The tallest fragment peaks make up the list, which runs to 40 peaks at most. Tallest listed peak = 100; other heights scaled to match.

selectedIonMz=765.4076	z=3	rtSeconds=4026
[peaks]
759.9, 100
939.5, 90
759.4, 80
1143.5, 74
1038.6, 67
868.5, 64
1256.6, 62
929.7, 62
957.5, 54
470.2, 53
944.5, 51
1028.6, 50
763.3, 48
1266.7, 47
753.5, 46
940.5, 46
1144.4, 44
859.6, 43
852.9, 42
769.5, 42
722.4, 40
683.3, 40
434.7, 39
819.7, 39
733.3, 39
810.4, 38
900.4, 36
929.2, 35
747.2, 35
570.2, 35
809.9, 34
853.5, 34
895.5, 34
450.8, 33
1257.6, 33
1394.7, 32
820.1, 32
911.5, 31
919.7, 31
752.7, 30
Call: LRGQDLGQAVLDAGHSVSTLEK (prob. 0.99)
Elemental formula: C97H164N30O34; Calculated monoisotopic mass: 2293.2026 Da; Intensity explained: 56%; Protein: Laminin subunit alpha-5 (LAMA5, O15230); Residues: 2667-2688; Protein's organism: Homo sapiens; Termini: one end was not made by the enzyme; Residues whose order the peaks leave open: L1-D5, G7-Q8, S18-K22
Explained peaks: 763.3 (y7), 900.4 (y8), 957.5 (y9), 1028.6 (y10), 1143.5 (y11), 1256.6 (y12), 570.2 (b5), 683.3 (b6), 868.5 (b8), 939.5 (b9), 470.2 (b9++), 1038.6 (b10), 1266.7 (b12), 1394.7 (b14), 810.4 (b16++), 859.6 (b17++), 759.4 (parent-H2O+++), 940.5 (b9 13C), 1144.4 (y11 13C), 1257.6 (y12 13C)

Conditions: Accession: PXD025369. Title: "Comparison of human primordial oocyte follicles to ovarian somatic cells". The sample was taken from Homo sapiens. The sample: clinical group: ovarian surgery patients. The proteins had been digested by trypsin. Measured on Orbitrap Eclipse (HCD). Fragment tolerance: 0.5 m/z.